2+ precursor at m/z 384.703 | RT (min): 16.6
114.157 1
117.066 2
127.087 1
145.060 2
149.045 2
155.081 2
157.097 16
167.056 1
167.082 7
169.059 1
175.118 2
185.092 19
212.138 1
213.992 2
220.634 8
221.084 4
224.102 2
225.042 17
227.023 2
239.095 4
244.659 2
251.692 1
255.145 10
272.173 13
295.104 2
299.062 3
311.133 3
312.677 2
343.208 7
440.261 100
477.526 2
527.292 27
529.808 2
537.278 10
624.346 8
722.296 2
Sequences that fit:
#1 SGPSPAPR | firm
Monoisotopic mass: 767.3926 Da
Matched intensity: 79%
Source protein: Ligand-gated cation channel ZACN (ZACN, Q401N2)
Species: Homo sapiens
Neutral mass: 767.391 Da
Peak labels: y(1)+ at 175.118, y(2)+ at 272.173, y(3)+ at 343.208, y(4)+ at 440.261, y(4)++ at 220.634, y(5)+ at 527.292, y(6)+ at 624.346, y(6)++ at 312.677, b(2)+ at 145.060, y(2)-NH3+ at 255.145, b(3)-H2O+ at 224.102, b(4)-H2O+ at 311.133, a(2)+ at 117.066, internal GP-CO at 127.087, internal GP at 155.081, internal PS-CO at 157.097, internal PS-H2O at 167.082, internal PS at 185.092

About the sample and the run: The sample was obtained from Homo sapiens. Protein cleavage by trypsin. MS2 fragmentation method: HCD.